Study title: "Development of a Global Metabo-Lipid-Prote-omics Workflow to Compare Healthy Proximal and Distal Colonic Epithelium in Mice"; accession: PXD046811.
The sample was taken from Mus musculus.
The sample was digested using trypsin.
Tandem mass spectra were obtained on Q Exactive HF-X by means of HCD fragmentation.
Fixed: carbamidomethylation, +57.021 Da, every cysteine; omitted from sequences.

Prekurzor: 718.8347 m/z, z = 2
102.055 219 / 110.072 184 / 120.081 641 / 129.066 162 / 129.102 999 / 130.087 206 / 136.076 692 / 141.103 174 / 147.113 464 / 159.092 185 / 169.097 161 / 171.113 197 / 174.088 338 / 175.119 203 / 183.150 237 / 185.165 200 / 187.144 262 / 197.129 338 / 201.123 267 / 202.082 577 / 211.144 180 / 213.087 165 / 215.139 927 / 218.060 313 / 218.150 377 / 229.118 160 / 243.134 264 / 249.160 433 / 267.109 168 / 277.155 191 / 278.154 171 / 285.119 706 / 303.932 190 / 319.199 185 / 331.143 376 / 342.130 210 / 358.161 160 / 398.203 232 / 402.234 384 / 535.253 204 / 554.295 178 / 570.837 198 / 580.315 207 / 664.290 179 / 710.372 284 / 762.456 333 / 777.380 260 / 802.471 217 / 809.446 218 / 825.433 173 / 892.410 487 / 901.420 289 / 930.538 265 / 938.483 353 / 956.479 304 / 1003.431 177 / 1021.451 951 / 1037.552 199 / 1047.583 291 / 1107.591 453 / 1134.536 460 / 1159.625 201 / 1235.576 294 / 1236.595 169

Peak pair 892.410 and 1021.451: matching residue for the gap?
Gap 129.041: glutamate (E), residue mass 129.043.

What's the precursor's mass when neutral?
The calculation (m/z − 1.00728) × 2 returns 1435.655 Da.

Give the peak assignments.
147.113 [y(1)+], 278.154 [y(2)+], 535.253 [y(4)+], 664.290 [y(5)+], 777.380 [y(6)+], 892.410 [y(7)+], 1021.451 [y(8)+], 1134.536 [y(9)+], 1235.576 [y(10)+], 202.082 [b(2)+], 129.102 [y(1)-H2O+], 130.087 [y(1)-NH3+], 1003.431 [y(8)-H2O+], 285.119 [b(3)-H2O+], 398.203 [b(4)-H2O+], 174.088 [a(2)+], 358.161 [int. IED], 102.055 [E immonium]

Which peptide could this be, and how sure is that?
NSTIEDLEQEMK
Reliability: 99%

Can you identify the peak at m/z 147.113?
m/z 147.113 is assigned as y(1)+, that is, the last residue (K), charge 1+.

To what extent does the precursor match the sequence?
By calculation the m/z is 718.8323, which means an error of +3.3 ppm.